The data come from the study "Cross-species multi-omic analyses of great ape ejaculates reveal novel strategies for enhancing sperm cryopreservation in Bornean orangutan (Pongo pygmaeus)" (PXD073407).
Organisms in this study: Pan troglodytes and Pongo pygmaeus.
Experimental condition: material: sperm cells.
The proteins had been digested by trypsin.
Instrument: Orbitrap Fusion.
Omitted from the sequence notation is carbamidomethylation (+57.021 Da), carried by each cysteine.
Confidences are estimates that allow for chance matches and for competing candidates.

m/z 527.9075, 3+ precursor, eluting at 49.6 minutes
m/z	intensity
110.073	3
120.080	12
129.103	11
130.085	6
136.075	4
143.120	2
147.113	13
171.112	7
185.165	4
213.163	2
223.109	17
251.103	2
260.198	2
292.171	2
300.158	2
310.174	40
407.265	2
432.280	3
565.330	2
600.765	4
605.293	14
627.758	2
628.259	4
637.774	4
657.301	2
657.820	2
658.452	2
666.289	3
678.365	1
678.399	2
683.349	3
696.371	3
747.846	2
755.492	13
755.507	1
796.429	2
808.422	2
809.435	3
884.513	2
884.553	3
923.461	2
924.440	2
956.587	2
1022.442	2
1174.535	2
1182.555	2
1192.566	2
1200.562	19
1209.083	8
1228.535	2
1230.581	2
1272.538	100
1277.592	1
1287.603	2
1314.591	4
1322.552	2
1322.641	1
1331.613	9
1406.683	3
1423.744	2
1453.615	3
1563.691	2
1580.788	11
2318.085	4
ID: SYTITGLQPGTDYK + a potassium ion in place of a proton (+37.956 Da) (site open)
Probability correct: 40%
Could also be: other - 60%
Peak identities: 147.113 [y(1)]; 310.174 [y(2)]; 1230.581 [y(11)]; 1331.613 [y(12)]; 747.846 [y(13)^2]; 251.103 [b(2)]; 1272.538 [b(12)]; 129.103 [y(1)-H2O]; 130.085 [y(1)-NH3]; 1314.591 [y(12)-NH3]; 657.301 [y(12)-H2O^2]; 605.293 [b(6)-H2O]; 223.109 [a(2)]; 171.112 [GL internal]; 136.075 [imm. Y]